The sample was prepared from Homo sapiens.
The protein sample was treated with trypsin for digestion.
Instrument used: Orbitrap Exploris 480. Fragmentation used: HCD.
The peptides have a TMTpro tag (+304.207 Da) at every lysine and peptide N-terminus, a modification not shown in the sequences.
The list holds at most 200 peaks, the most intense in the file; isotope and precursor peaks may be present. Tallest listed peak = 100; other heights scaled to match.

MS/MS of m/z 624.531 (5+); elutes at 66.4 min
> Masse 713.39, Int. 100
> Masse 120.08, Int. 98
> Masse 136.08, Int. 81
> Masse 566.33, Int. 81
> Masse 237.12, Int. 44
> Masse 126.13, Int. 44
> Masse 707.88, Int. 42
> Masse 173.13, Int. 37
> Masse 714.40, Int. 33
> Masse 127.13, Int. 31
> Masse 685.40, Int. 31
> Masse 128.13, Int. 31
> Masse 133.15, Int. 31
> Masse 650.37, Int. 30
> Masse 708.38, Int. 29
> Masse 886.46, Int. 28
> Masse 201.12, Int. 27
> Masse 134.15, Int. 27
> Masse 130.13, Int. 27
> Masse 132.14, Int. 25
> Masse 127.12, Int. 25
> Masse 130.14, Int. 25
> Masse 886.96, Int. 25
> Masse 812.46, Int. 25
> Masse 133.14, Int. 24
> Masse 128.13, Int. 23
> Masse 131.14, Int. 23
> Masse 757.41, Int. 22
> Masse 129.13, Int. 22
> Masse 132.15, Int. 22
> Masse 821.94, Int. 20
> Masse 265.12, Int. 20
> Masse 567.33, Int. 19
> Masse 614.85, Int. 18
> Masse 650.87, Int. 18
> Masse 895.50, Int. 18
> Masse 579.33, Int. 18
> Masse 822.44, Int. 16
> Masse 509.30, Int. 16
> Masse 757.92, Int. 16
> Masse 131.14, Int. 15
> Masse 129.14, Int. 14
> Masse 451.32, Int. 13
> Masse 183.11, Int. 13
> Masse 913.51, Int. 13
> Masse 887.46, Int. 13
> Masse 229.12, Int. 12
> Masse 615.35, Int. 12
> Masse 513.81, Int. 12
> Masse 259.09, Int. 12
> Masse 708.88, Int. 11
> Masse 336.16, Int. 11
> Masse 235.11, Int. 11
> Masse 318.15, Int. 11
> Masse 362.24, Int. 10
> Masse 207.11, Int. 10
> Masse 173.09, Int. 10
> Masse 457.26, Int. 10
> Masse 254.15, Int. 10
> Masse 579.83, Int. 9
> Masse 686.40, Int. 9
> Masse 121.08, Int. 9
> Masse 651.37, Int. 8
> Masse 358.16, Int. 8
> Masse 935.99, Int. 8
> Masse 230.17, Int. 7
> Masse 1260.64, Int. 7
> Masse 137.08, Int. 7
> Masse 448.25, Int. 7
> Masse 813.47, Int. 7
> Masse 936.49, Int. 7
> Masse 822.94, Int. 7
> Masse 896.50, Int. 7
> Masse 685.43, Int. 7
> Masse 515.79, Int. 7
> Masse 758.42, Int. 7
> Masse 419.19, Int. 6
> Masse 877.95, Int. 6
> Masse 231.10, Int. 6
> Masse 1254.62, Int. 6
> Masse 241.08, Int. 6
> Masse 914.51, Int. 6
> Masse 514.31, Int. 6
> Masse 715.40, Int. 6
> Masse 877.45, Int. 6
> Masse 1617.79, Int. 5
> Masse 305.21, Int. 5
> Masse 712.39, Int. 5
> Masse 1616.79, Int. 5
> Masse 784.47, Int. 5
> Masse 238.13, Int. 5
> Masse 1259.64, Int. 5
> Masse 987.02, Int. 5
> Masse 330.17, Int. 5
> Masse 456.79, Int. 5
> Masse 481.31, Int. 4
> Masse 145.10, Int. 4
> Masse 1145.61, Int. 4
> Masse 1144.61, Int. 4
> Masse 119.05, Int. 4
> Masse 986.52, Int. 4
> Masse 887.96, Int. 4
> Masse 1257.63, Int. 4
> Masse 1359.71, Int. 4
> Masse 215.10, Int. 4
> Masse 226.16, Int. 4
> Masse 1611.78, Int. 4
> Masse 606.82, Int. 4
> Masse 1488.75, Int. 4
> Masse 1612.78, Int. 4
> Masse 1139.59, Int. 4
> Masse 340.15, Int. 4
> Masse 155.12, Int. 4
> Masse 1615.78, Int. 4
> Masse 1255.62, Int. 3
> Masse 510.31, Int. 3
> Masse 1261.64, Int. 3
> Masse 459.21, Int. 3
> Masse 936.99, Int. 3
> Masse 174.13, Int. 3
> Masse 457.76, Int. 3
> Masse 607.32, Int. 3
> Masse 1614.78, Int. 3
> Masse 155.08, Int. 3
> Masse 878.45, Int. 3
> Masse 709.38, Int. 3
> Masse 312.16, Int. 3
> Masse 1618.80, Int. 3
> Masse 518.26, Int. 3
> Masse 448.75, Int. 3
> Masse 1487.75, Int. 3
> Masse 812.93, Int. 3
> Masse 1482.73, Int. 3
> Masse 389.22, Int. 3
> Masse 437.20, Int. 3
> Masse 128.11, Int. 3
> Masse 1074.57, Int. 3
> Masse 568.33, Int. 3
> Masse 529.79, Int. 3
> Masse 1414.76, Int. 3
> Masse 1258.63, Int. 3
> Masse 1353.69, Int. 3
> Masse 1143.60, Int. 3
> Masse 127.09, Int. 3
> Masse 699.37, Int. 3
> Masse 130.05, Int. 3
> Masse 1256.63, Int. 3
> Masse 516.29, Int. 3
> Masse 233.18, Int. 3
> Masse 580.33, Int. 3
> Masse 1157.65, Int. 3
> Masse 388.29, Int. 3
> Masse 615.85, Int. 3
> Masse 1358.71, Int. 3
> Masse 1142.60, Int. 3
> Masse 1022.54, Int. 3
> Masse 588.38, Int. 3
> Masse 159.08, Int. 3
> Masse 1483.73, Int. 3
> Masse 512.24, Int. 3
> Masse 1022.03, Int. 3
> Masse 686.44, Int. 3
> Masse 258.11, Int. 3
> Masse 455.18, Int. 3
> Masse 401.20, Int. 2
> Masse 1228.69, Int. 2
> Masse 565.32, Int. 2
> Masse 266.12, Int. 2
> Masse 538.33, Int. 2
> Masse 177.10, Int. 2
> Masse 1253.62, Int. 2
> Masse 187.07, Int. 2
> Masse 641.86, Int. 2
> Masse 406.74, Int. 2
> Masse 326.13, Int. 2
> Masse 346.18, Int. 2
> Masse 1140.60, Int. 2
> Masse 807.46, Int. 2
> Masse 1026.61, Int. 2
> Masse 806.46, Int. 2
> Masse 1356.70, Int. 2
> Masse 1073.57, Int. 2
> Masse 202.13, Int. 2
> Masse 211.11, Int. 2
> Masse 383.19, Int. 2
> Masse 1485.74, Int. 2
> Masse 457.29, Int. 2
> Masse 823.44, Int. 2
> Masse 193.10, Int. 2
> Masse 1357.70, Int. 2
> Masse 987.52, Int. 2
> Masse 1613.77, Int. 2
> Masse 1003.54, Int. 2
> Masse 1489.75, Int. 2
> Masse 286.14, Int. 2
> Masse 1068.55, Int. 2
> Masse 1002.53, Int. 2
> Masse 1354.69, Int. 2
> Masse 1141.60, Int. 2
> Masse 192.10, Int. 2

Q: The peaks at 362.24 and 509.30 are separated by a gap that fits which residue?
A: Gap of 147.06 observed, consistent with residue mass 147.07 for phenylalanine (F).

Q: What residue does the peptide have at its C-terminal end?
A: That is lysine (K).

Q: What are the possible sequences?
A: GFGFVTYATVEEVDAAMNARPHK
Confidence: 0.99

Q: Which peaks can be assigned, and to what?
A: 120.08 immonium F; 121.08 immonium F iso1; 126.13 reporter; 127.12 reporter; 127.13 reporter; 128.13 reporter; 128.13 reporter; 129.13 reporter; 129.14 reporter; 130.13 reporter; 130.14 reporter; 131.14 reporter; 131.14 reporter; 132.14 reporter; 132.15 reporter; 133.14 reporter; 133.15 reporter; 134.15 reporter; 136.08 immonium Y; 137.08 immonium Y iso1; 145.10 internal AT-CO; 155.08 internal AT-H2O; 159.08 internal DA-CO; 173.09 internal AT; 173.13 internal VT-CO; 174.13 internal VT-CO iso1; 183.11 internal VT-H2O; 187.07 internal DA; 201.12 internal VT; 202.13 internal VT iso1; 207.11 internal YA-CO; 211.11 internal VE-H2O; 215.10 internal VD; 229.12 internal VE; 231.10 internal EE-CO; 235.11 internal YA; 237.12 internal TY-CO; 238.13 internal TY-CO iso1; 241.08 internal EE-H2O; 258.11 internal DAA; 259.09 internal EE; 265.12 internal TY; 266.12 internal TY iso1; 286.14 internal VDA; 305.21 cleaved tag; 312.16 internal TVE-H2O; 318.15 internal TYA-H2O; 330.17 internal TVE; 336.16 internal TYA; 340.15 internal VEE-H2O; 358.16 internal VEE; 362.24 b1; 401.20 internal ATVE; 437.20 internal TYAT; 451.32 y1; 456.79 y5++; 457.29 y5++ iso1; 459.21 internal TVEE; 481.31 a2; 509.30 b2; 510.31 b2 iso1; 513.81 y6++; 514.31 y6++ iso1; 538.33 a3; 566.33 b3; 567.33 b3 iso1; 568.33 b3 iso2; 579.33 y7++; 579.83 y7++ iso1; 580.33 y7++ iso2; 588.38 y2; 614.85 y8++; 615.35 y8++ iso1; 615.85 y8++ iso2; 641.86 y9-NH3++; 650.37 y9++; 650.87 y9++ iso1; 651.37 y9++ iso2; 685.40 a4; 685.43 y3; 686.40 a4 iso1; 686.44 y3 iso1; 699.37 y10-NH3++; 707.88 y10++; 708.38 y10++ iso1; 708.88 y10++ iso2; 709.38 y10++ iso3; 713.39 b4; 714.40 b4 iso1; 715.40 b4 iso2; 757.41 y11++; 757.92 y11++ iso1; 758.42 y11++ iso2; 784.47 a5; 812.46 b5; 812.93 y12-H2O++; 813.47 b5 iso1; 821.94 y12++; 822.44 y12++ iso1; 822.94 y12++ iso2; 823.44 y12++ iso3; 877.45 y13-H2O++; 877.95 y13-H2O++ iso1; 878.45 y13-H2O++ iso2; 886.46 y13++; 886.96 y13++ iso1; 887.46 y13++ iso2; 887.96 y13++ iso3; 895.50 b6-H2O; 896.50 b6-H2O iso1; 913.51 b6; 914.51 b6 iso1; 935.99 y14++; 936.49 y14++ iso1; 936.99 y14++ iso2; 986.52 y15++; 987.02 y15++ iso1; 987.52 y15++ iso2; 1022.03 y16++; 1022.54 y16++ iso1; 1026.61 y6; 1157.65 y7; 1228.69 y8; 1257.63 b21-NH3++; 1414.76 y10

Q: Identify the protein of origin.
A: Heterogeneous nuclear ribonucleoprotein A1 (HNRNPA1, P09651), residues 56 to 78; the same sequence is also encoded elsewhere (other genes: 1).

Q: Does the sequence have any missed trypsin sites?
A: Zero missed sites.

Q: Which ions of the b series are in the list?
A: b1, b2, b3, b4, b5 and b6.

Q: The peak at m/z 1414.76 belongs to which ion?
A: m/z: 1414.76 | Ion: y10 | Description: the last 10 residues (DAAMNARPHK), charge 1+